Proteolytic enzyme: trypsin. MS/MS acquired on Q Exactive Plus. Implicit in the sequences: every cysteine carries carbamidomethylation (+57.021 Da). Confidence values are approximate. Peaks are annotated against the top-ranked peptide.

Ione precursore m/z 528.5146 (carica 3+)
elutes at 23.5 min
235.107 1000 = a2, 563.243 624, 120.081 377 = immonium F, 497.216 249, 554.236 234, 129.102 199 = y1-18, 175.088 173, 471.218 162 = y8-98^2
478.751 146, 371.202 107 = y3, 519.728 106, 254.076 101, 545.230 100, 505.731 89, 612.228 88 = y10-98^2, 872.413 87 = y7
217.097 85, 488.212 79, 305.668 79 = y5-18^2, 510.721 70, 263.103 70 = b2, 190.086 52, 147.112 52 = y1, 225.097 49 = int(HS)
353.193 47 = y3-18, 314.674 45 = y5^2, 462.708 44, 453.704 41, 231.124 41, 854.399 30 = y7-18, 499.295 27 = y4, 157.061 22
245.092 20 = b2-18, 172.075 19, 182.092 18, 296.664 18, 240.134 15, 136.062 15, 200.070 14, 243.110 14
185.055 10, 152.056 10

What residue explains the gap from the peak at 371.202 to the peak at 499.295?
gap=128.093; residue=lysine (K); residue mass=128.095

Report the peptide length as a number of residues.
The peptide has 12 residues.

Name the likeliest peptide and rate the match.
DFDS[Phospho]S[Phospho]EDEKHSK
Estimated confidence: confident, 98%

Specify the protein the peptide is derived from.
Transcriptional regulator ATRX (ATRX, P46100), residues 846 to 857.

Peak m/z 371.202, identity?
That's y3 at m/z 371.202, in other words the last 3 residues (HSK), charge 1+.

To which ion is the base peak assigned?
The peak at m/z 235.107 is assigned to a2, which represents the first 2 residues (DF), charge 1+, minus CO.